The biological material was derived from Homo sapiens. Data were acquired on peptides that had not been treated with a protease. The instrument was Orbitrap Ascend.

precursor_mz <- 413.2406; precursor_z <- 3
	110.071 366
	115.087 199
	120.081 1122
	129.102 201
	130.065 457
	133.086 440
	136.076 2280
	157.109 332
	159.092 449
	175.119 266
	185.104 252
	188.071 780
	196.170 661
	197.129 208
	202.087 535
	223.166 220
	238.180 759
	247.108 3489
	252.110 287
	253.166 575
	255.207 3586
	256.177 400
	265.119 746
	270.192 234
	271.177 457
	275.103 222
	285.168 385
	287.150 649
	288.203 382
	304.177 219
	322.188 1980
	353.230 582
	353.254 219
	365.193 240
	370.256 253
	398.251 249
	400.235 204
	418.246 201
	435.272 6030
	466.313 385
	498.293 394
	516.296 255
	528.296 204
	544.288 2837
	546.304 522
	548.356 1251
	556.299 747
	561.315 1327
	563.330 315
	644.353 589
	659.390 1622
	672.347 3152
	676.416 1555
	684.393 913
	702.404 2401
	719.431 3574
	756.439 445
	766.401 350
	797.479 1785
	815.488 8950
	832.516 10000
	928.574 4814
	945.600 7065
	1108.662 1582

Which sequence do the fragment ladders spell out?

The precursor has m/z 413.2406 and charge 3+, which gives a neutral mass of 1236.700 Da.

The y-ion series, read from the C-terminus, with a start of 19.018 (water plus a proton):
y2 288.203: +269.185 = a gap that could be L/I + R
y3 435.272: +147.069 = F
y4 548.356: +113.084 = L/I
y5 676.416: +128.060 = Q
y6 832.516: +156.100 = R
y7 945.600: +113.084 = L/I
y8 1108.662: +163.062 = Y
What is left from the last y ion to MH+: 129.05 = E

So far the sequence reads EYLRQLF(269.185 Da), with masses in place of the unread parts. L = Leu or Ile.

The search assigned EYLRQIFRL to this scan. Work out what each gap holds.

RL accounts for the 269.185 gap (calc. 269.185).
The peptide's calculated mass is 1236.698 Da.

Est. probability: 99%
Labelled peaks: 288.203 y2 +RL | 435.272 y3 +F | 548.356 y4 +I | 676.416 y5 +Q | 832.516 y6 +R | 945.600 y7 +L | 1108.662 y8 +Y | 270.192 y2-H2O | 271.177 y2-NH3 | 418.246 y3-NH3 | 659.390 y5-NH3 | 815.488 y6-NH3 | 928.574 y7-NH3 | 275.103 b2-H2O | 544.288 b4-H2O | 672.347 b5-H2O | 265.119 a2 | 285.168 internal-RQ | 304.177 internal-FR | 398.251 internal-LRQ | 561.315 internal-YLRQ | 120.081 immonium F | 136.076 immonium Y